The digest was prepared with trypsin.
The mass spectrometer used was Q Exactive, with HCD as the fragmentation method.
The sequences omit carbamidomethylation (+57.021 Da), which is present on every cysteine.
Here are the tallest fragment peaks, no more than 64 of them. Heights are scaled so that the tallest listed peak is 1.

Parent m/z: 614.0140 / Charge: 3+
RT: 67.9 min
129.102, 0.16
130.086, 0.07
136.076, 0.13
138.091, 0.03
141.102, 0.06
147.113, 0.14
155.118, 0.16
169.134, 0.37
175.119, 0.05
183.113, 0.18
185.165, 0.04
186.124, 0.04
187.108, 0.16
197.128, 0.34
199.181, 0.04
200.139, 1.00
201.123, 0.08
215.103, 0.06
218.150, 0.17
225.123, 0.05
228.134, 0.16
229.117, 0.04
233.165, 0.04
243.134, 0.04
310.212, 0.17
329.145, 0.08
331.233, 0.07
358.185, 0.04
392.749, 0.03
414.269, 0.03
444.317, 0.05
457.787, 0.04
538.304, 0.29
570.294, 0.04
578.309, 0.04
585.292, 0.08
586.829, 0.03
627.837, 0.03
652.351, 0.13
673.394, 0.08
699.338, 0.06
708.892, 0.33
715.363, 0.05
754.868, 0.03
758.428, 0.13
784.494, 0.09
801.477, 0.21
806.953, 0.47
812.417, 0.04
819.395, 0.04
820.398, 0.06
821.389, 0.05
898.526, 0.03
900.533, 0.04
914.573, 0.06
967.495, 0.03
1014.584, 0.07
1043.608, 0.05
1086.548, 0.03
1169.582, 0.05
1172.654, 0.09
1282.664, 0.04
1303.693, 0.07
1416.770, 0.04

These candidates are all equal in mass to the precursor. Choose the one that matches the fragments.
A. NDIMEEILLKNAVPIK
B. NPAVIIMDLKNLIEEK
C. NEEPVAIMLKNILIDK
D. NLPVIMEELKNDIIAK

Candidate D.

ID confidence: very strong
Assignments: 129.102 y1-H2O, 130.086 y1-NH3, 147.113 y1, 169.134 internal PV-CO, 197.128 internal PV, 200.139 a2, 201.123 y2-NH3, 218.150 y2, 225.123 internal EL-H2O, 228.134 b2, 229.117 internal DI, 243.134 internal EL, 310.212 internal LPV, 331.233 y3, 444.317 y4, 457.787 y8++, 538.304 y14+++, 570.294 internal PVIME, 586.829 y10++, 652.351 y11++, 673.394 y6, 699.338 internal PVIMEE, 708.892 y12++, 758.428 y13++, 801.477 y7, 806.953 y14++, 914.573 y8, 1043.608 y9, 1172.654 y10, 1303.693 y11, 1416.770 y12